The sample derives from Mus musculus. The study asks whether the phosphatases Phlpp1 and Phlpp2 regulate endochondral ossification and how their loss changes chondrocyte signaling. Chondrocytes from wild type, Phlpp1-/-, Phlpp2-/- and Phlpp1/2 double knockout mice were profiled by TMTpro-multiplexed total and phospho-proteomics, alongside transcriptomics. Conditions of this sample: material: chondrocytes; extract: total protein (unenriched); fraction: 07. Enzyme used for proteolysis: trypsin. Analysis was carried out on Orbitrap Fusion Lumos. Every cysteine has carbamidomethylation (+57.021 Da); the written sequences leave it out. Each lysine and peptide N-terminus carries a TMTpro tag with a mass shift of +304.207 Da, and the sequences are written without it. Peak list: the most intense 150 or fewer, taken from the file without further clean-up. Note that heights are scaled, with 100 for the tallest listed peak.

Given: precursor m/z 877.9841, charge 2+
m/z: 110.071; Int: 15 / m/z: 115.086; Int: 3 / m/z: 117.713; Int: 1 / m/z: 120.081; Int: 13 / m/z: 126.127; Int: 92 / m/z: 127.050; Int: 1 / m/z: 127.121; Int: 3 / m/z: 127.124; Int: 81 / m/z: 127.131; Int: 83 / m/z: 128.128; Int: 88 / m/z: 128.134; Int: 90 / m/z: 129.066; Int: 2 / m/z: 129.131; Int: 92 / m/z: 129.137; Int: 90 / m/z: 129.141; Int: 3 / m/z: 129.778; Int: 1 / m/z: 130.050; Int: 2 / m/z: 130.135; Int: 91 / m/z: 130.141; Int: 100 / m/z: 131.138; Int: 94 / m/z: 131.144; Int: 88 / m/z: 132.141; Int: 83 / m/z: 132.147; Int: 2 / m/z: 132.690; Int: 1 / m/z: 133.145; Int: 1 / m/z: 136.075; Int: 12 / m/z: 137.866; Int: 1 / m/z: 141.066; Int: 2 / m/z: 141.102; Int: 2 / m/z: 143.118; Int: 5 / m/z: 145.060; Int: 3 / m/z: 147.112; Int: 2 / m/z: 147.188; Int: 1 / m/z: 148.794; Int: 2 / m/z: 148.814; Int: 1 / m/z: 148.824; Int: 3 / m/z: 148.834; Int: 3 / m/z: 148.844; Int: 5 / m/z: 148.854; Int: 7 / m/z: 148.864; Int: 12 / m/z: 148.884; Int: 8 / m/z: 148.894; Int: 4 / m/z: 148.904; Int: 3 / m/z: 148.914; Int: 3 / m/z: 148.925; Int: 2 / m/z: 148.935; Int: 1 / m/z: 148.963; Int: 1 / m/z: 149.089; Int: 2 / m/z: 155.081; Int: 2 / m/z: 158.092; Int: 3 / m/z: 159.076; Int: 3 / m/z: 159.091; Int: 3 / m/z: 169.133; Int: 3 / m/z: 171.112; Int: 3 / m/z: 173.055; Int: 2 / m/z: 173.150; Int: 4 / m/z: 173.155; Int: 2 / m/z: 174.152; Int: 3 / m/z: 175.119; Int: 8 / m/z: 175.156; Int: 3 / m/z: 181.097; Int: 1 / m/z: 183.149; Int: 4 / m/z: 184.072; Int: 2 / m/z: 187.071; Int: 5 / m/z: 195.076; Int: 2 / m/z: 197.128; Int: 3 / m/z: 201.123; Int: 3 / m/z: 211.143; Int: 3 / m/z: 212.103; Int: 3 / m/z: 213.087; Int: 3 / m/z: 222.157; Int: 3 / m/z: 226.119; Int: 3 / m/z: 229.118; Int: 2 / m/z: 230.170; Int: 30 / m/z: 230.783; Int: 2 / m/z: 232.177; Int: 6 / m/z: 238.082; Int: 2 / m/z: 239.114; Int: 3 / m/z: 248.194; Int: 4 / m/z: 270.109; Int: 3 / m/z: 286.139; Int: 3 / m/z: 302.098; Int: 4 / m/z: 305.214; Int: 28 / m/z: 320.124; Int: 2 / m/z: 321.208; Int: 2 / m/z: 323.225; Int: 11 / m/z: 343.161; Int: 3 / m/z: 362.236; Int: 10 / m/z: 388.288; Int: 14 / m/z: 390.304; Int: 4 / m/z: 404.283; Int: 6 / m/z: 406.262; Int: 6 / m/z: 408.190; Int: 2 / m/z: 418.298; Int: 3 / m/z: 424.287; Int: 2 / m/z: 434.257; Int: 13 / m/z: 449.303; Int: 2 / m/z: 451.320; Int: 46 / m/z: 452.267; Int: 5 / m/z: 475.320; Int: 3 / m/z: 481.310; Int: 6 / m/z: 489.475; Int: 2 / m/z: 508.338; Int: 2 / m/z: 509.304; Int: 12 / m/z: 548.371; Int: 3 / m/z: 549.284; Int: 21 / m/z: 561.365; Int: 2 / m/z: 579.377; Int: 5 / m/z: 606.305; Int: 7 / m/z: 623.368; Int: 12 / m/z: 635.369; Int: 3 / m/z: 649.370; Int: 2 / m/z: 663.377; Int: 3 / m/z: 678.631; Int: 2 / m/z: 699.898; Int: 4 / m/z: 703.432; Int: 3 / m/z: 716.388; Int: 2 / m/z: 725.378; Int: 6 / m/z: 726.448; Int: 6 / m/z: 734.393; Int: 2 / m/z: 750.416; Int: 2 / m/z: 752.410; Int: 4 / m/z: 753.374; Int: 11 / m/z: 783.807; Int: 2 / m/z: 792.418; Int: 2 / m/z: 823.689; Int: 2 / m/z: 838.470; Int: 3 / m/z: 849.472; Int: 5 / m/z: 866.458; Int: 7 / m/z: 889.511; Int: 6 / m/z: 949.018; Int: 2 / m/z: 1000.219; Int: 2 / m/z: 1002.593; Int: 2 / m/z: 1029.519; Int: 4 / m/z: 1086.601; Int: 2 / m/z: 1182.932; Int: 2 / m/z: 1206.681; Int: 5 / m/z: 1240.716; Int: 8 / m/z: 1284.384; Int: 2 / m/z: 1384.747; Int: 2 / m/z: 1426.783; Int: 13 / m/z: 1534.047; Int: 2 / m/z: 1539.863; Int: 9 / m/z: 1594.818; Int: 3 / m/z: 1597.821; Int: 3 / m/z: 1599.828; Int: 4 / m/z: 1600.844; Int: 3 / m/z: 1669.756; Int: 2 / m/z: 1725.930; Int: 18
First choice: EN[+0.9840]GFIYFQK, 99%
Modified residues: deamidation on N2 | Calculated monoisotopic mass: 1753.9536 Da | Share of listed intensity explained: 74% | Source protein: BRO1 domain-containing protein BROX (Brox, Q8K2Q7) | Residues: 326-334 | Residues the ladder does not order: none
Peak annotations: immonium F 120.081, tag reporter 126.127, tag reporter 127.121, tag reporter 127.124, tag reporter 127.131, tag reporter 128.128, tag reporter 128.134, tag reporter 129.131, tag reporter 129.137, tag reporter 129.141, tag reporter 130.135, tag reporter 130.141, tag reporter 131.138, tag reporter 131.144, tag reporter 132.141, tag reporter 132.147, tag reporter 133.145, immonium Y 136.075, cleaved tag 305.214, internal N[+0.9840]GF 320.124, a1 406.262, b1 434.257, y1 451.320, b2 549.284, y2-H2O 561.365, y2 579.377, b3 606.305, a4 725.378, y3 726.448, b4 753.374, b5 866.458, y4 889.511, y5 1002.593, b6 1029.519, y7 1206.681